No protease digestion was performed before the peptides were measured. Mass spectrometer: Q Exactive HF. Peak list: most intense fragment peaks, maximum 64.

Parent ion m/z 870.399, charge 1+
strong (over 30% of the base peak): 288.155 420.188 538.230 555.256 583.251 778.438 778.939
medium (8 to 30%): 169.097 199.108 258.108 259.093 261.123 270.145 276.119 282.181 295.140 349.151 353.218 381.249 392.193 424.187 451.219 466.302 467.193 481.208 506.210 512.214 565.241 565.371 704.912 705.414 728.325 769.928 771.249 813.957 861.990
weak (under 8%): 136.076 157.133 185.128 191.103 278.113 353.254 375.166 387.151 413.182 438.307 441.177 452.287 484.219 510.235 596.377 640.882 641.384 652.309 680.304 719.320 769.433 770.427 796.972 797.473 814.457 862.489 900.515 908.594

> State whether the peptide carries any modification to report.
The answer is no.

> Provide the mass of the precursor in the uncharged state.
Using (m/z − 1.00728) × 1, the mass is 869.392 Da.

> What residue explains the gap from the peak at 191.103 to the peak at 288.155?
Measured gap 97.052 versus residue mass 97.053: a match to proline (P).

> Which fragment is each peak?
* 136.08 = Imm-Y
* 191.10 = y2
* 270.15 = y3-H2O
* 278.11 = internal YGG
* 288.16 = y3
* 349.15 = internal AYGG
* 375.17 = internal GGYP
* 392.19 = a5
* 420.19 = b5
* 441.18 = internal YGGY
* 451.22 = y4
* 555.26 = a6
* 565.24 = b6-H2O
* 583.25 = b6
* 652.31 = a7
* 680.30 = b7
* 728.33 = y7

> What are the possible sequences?
- AAYGGYPTA (near certain)

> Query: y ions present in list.
y2, y3, y4 and y7.

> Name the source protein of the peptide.
Zinc finger RNA-binding protein (ZFR, Q96KR1, Homo sapiens), residues 104 to 112.

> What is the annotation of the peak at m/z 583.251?
m/z 583.251 corresponds to b6, i.e. the first 6 residues (AAYGGY), charge 1+.

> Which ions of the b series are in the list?
b5, b6 and b7.